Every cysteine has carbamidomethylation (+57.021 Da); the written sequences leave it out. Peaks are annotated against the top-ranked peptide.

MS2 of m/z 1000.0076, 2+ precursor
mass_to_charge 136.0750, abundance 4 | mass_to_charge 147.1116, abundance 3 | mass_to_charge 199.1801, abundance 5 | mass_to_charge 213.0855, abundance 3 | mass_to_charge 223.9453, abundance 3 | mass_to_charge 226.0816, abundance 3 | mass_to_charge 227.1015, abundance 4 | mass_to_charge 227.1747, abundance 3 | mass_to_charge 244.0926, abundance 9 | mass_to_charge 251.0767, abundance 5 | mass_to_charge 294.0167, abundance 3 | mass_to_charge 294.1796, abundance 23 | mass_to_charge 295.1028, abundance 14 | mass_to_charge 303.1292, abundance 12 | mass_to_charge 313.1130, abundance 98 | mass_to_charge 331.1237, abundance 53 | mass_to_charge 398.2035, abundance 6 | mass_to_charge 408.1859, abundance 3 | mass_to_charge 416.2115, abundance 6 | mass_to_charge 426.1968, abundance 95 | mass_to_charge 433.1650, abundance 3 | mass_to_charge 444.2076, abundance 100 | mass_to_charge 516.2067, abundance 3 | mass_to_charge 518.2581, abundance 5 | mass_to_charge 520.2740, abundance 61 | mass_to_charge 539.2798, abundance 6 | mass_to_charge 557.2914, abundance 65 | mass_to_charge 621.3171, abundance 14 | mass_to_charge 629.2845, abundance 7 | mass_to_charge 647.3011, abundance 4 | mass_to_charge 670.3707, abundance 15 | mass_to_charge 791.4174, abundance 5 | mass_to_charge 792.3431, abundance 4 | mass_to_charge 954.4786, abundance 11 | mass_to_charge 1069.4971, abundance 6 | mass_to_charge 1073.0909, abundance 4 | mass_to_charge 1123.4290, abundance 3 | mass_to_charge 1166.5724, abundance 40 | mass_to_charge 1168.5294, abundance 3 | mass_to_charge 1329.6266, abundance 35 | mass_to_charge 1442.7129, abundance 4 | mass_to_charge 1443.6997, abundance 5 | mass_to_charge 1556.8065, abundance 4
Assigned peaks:
136.0750 → imm Y
147.1116 → y1
199.1801 → int. IL-CO
213.0855 → int. PD
226.0816 → b2-H2O
227.1015 → int. PE
227.1747 → int. IL
244.0926 → b2
294.1796 → y2
303.1292 → a3
313.1130 → b3-H2O
331.1237 → b3
416.2115 → a4
426.1968 → b4-H2O
444.2076 → b4
520.2740 → y4
539.2798 → b5-H2O
557.2914 → b5
621.3171 → y5
647.3011 → int. PDYGLT
670.3707 → b6
791.4174 → y7
954.4786 → y8
1069.4971 → y9
1166.5724 → y10
1329.6266 → y11
1442.7129 → y12
What it could be:
1) (fo)-TNSILIYPDYGLTPEFK [90%]
Mods: formylation on the N-terminus
Formula: C94H139N19O29
Backbone bonds with an ion: 13 of 16
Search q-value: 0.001
Neutral mass: 1998.001 Da

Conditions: Species listed for the study: Dictyostelium discoideum and Salmonella enterica subsp. enterica serovar Typhimurium str. 14028S. The study asks how the Salmonella Typhimurium effectors SopB and SifA remodel the Salmonella-containing vacuole in the amoeba Dictyostelium discoideum. Fractions enriched in the vacuoles were isolated from amoebae infected with wild-type, sopB or sifA bacteria and analysed by gel-fractionated shotgun proteomics. Conditions of this sample: fraction: gel slice 7. Digestion protease: trypsin. The peptide ions were fragmented by HCD; the mass spectrometer was Q Exactive.